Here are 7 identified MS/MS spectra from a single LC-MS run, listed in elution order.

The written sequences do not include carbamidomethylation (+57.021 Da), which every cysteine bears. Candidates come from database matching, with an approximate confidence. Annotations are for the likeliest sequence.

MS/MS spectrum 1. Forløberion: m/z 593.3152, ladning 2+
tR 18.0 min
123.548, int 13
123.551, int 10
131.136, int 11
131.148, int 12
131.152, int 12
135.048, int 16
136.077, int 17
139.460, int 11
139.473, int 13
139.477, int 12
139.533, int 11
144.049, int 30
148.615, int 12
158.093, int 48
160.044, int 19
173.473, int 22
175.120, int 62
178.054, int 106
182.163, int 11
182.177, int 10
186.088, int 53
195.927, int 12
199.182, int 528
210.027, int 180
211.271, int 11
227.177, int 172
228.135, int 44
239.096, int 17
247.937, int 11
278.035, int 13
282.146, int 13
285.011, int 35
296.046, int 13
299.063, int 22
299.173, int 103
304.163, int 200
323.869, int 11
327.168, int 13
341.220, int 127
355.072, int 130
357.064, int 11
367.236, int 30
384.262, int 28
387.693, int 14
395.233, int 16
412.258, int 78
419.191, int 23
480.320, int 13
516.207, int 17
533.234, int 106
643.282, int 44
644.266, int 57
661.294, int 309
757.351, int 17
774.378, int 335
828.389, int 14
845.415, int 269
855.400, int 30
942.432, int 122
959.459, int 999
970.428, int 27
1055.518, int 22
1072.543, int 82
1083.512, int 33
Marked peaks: y1-17 at 158.093; y1 at 175.120; NA internal at 186.088; a2 at 199.182; b2 at 227.177; IN internal at 228.135; INA internal at 299.173; y2 at 304.163; b3 at 341.220; a4 at 384.262; y6^2 at 387.693; b4-17 at 395.233; b4 at 412.258; y3 at 419.191; y4-17 at 516.207; y4 at 533.234; y5-18 at 643.282; y5-17 at 644.266; y5 at 661.294; y6-17 at 757.351; y6 at 774.378; y7-17 at 828.389; y7 at 845.415; y8-17 at 942.432; y8 at 959.459; y9-17 at 1055.518; y9 at 1072.543
Ranking:
1) IINALQNDER, 99%
PTMs: none; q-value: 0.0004

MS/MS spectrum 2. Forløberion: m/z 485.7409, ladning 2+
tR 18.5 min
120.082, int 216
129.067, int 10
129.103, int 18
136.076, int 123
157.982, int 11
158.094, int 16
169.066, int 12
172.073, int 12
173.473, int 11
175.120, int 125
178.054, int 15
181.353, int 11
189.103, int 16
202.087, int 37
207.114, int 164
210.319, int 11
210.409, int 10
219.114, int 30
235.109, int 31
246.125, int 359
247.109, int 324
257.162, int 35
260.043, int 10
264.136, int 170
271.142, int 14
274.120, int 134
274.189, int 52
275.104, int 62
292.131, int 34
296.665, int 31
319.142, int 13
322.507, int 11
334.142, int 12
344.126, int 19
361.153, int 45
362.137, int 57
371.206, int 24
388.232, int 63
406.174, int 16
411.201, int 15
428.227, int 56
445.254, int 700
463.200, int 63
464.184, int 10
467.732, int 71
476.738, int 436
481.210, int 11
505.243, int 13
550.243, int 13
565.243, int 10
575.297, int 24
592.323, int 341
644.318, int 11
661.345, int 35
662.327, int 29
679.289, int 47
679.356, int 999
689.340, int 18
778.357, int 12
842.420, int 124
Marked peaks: imm F at 120.082; imm Y at 136.076; y1-17 at 158.094; GN internal at 172.073; y1 at 175.120; SF-28 internal at 207.114; SF internal at 235.109; y2-17 at 257.162; a2 at 264.136; GNV internal at 271.142; b2-18 at 274.120; y2 at 274.189; b2-17 at 275.104; b2 at 292.131; y5^2 at 296.665; FGN internal at 319.142; b3-18 at 361.153; b3-17 at 362.137; y3-17 at 371.206; y3 at 388.232; SFGN internal at 406.174; y4-17 at 428.227; y4 at 445.254; prec-18^2 at 476.738; b5-18 at 565.243; y5-17 at 575.297; y5 at 592.323; y6-18 at 661.345; y6-17 at 662.327; b6-18 at 679.289; y6 at 679.356; b7-18 at 778.357; y7 at 842.420
Ranking:
1) QYSFGNVR, 99%
PTMs: none; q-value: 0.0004

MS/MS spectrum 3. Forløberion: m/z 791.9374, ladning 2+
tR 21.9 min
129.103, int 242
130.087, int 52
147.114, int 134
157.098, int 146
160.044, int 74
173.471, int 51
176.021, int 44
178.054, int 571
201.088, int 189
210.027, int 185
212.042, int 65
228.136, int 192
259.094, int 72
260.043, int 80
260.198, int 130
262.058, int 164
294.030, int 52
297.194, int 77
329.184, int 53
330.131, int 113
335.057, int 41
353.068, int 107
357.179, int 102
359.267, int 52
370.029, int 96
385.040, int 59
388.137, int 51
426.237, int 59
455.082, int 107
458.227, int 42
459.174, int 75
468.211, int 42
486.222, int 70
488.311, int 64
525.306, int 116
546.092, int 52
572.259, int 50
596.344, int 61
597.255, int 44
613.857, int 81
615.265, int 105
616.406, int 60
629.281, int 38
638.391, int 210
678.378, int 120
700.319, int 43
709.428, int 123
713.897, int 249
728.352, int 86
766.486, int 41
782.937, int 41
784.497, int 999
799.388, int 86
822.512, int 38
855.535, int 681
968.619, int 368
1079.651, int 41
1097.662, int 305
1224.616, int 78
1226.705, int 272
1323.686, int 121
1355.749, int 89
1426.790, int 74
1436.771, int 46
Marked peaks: a2 at 129.103; y1-17 at 130.087; y1 at 147.114; b2 at 157.098; AE internal at 201.088; b3 at 228.136; EE internal at 259.094; y2 at 260.198; PAK internal at 297.194; a4 at 329.184; AEE internal at 330.131; b4 at 357.179; y3 at 359.267; EEE internal at 388.137; PAKE internal at 426.237; a5 at 458.227; AEEE internal at 459.174; b5-18 at 468.211; b5 at 486.222; y4 at 488.311; PAKEV internal at 525.306; b6-18 at 597.255; y11^2 at 613.857; b6 at 615.265; y5 at 616.406; PAKEVL internal at 638.391; y12^2 at 678.378; y13^2 at 713.897; b7 at 728.352; y7-18 at 766.486; prec-18^2 at 782.937; y7 at 784.497; b8 at 799.388; y8 at 855.535; y9 at 968.619; y10-18 at 1079.651; y10 at 1097.662; b12 at 1224.616; y11 at 1226.705; b13 at 1323.686; y12 at 1355.749; y13 at 1426.790; b14 at 1436.771
Ranking:
1) GVAEEELAPAKEVLK, 99%
PTMs: none; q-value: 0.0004

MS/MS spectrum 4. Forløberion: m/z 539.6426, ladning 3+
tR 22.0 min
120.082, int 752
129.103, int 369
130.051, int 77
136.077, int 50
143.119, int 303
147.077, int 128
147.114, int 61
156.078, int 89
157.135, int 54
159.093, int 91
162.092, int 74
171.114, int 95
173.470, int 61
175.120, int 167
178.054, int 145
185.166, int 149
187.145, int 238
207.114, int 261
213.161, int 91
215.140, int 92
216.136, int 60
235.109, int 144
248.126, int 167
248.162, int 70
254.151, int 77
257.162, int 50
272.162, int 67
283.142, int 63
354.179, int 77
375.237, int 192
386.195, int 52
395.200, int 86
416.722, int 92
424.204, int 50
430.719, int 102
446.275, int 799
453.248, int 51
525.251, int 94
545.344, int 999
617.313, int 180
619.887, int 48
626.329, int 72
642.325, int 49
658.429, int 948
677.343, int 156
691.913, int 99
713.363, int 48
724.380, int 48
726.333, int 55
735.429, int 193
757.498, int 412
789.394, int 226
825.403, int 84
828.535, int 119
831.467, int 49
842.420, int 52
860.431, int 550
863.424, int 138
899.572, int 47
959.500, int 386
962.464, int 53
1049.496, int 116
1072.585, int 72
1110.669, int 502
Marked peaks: imm F at 120.082; AV-28 internal at 143.119; AV internal at 171.114; y1 at 175.120; VL-28 internal at 185.166; a2 at 207.114; VL internal at 213.161; SK internal at 216.136; b2 at 235.109; VAT-18 internal at 254.151; y2-17 at 257.162; VAT internal at 272.162; PNA internal at 283.142; PNAA internal at 354.179; y3 at 375.237; b8-18^2 at 386.195; b8^2 at 395.200; b9^2 at 430.719; y4 at 446.275; PNAAV internal at 453.248; y5 at 545.344; y12^2 at 619.887; y6 at 658.429; y14^2 at 691.913; y15^2 at 735.429; y7 at 757.498; b8 at 789.394; y8 at 828.535; b9-18 at 842.420; b9 at 860.431; y9 at 899.572; b10 at 959.500; b11 at 1072.585; y11 at 1110.669
Ranking:
1) FSGSKPNAAVLVATVR, 99%
PTMs: none; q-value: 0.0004

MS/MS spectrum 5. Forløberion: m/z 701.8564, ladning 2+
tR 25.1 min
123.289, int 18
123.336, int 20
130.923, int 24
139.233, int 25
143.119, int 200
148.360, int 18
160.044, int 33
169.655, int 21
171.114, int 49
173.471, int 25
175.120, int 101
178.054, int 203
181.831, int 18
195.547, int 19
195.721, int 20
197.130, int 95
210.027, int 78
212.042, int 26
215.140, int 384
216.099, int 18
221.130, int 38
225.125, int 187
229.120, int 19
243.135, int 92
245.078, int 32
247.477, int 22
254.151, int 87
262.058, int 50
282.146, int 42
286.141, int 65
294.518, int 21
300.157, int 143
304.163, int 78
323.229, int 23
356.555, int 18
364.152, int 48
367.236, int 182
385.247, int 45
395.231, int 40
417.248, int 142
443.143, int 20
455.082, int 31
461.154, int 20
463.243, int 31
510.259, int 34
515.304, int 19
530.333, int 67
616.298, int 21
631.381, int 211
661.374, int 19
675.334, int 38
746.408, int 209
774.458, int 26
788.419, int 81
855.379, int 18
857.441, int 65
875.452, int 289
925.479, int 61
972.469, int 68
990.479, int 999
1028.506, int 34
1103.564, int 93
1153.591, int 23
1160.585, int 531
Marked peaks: LG-28 internal at 143.119; LG internal at 171.114; y1 at 175.120; a2 at 215.140; b2-18 at 225.125; ID internal at 229.120; b2 at 243.135; DE internal at 245.078; b3-18 at 282.146; GID internal at 286.141; b3 at 300.157; y2 at 304.163; b4-18 at 395.231; y3 at 417.248; DEDT internal at 461.154; b5-18 at 510.259; y4 at 530.333; y5 at 631.381; y6 at 746.408; b8-18 at 855.379; y7-18 at 857.441; y7 at 875.452; y8-18 at 972.469; y8 at 990.479; y9 at 1103.564; y10 at 1160.585
Ranking:
1) ELGIDEDTIIER, 99%
PTMs: none; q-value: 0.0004

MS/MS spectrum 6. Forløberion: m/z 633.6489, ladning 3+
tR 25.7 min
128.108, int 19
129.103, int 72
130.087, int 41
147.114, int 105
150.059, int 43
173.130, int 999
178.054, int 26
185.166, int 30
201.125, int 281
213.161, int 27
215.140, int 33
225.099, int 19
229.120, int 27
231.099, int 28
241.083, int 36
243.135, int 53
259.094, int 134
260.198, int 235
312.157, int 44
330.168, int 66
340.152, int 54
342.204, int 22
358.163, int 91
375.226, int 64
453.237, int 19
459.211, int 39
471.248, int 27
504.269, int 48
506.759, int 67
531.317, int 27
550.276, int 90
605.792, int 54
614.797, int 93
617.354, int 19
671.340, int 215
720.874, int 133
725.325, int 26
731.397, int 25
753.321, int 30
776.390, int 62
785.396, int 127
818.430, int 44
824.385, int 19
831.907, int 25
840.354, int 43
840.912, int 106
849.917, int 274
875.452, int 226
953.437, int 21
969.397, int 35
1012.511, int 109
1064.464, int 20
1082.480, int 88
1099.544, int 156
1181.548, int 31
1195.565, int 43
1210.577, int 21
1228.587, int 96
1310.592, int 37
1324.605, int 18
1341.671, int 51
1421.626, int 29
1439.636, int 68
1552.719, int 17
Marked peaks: y1-18 at 129.103; y1-17 at 130.087; y1 at 147.114; a2 at 173.130; VL-28 internal at 185.166; b2 at 201.125; VL internal at 213.161; LE-28 internal at 215.140; SH internal at 225.099; EV internal at 229.120; EE-28 internal at 231.099; EE-18 internal at 241.083; LE internal at 243.135; EE internal at 259.094; y2 at 260.198; b3-18 at 312.157; b3 at 330.168; EEV-18 internal at 340.152; EVL internal at 342.204; EEV internal at 358.163; y3 at 375.226; b4 at 459.211; LEEV internal at 471.248; y4 at 504.269; y9^2 at 506.759; y10^2 at 550.276; y11-18^2 at 605.792; y11^2 at 614.797; y5 at 617.354; y12^2 at 671.340; y13^2 at 720.874; y6 at 731.397; y14-18^2 at 776.390; y14^2 at 785.396; y7 at 818.430; y15-18^2 at 840.912; y15^2 at 849.917; y8 at 875.452; y9 at 1012.511; y10 at 1099.544; y11-18 at 1210.577; y11 at 1228.587; y12 at 1341.671
Ranking:
1) SLEEVLESHGSNIEDLK, 99%
PTMs: none; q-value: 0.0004

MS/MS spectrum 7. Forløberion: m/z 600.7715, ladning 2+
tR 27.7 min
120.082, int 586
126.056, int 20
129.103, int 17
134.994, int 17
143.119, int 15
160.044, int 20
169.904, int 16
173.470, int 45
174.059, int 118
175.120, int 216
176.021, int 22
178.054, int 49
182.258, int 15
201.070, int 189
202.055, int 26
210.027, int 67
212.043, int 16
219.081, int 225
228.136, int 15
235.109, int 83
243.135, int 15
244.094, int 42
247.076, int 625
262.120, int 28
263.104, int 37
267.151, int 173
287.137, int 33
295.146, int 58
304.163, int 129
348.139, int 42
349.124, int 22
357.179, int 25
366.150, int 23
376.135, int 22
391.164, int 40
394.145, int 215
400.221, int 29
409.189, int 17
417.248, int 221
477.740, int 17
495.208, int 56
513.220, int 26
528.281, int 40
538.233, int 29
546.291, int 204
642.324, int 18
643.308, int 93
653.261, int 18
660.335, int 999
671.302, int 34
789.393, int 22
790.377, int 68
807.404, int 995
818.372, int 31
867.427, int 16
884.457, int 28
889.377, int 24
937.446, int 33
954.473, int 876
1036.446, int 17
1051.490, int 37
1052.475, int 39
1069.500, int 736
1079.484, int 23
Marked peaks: imm F at 120.082; y1 at 175.120; a2 at 219.081; DF-28 internal at 235.109; EI internal at 243.135; NE internal at 244.094; b2 at 247.076; FN internal at 262.120; DF internal at 263.104; FF-28 internal at 267.151; y2-17 at 287.137; FF internal at 295.146; y2 at 304.163; NEI internal at 357.179; a3 at 366.150; b3-18 at 376.135; FNE internal at 391.164; b3 at 394.145; y3-17 at 400.221; FFN internal at 409.189; y3 at 417.248; y7^2 at 477.740; y4-18 at 528.281; FFNE internal at 538.233; y4 at 546.291; y5-18 at 642.324; y5-17 at 643.308; y5 at 660.335; y6-18 at 789.393; y6-17 at 790.377; y6 at 807.404; y7-17 at 937.446; y7 at 954.473; y8-18 at 1051.490; y8-17 at 1052.475; y8 at 1069.500
Ranking:
1) MDFFNEIER, 99%
PTMs: none; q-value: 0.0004

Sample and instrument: The biological material was derived from Candidatus Kuenenia stuttgartensis. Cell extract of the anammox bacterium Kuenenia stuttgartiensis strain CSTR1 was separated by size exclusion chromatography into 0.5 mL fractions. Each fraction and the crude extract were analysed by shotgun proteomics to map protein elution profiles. The protein sample was treated with trypsin for digestion. Instrument used: Orbitrap Fusion. Fragmentation used: HCD.